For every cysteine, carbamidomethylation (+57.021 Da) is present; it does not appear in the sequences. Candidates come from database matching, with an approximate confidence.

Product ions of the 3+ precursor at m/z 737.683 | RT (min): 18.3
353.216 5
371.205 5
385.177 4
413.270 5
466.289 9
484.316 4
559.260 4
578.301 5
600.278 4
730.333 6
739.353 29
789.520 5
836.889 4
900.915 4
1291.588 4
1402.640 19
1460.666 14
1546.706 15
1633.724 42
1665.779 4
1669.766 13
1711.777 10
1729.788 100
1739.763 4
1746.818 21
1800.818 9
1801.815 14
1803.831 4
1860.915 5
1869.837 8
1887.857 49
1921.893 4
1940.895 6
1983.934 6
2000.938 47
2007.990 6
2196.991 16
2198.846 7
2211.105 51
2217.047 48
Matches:
* GM[+15.9949]FLISSGPPEM[+15.9949]YEVHAASR (0.90)
Theoretical neutral mass: 2210.0136 Da; Protein match: Rho guanine nucleotide exchange factor 2 (Arhgef2, Q60875); Protein positions: 538-557; Organism: Mus musculus; Precursor neutral mass: 2210.027 Da; Stretches of unproven order: G1-L4, P9-R20
Identified fragments: 1729.788 y16-NH3 | 1633.724 y15 | 1746.818 y16 | 1402.640 y12 | 1546.706 y14 | 730.333 y13++ | 578.301 b5

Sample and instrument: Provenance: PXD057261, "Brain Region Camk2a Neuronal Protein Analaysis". Species of origin: Mus musculus. Recorded for this sample: extract: BONCAT-labelled protein enrichment (DBCO beads). The proteins had been digested by trypsin. Spectrometer: timsTOF Pro.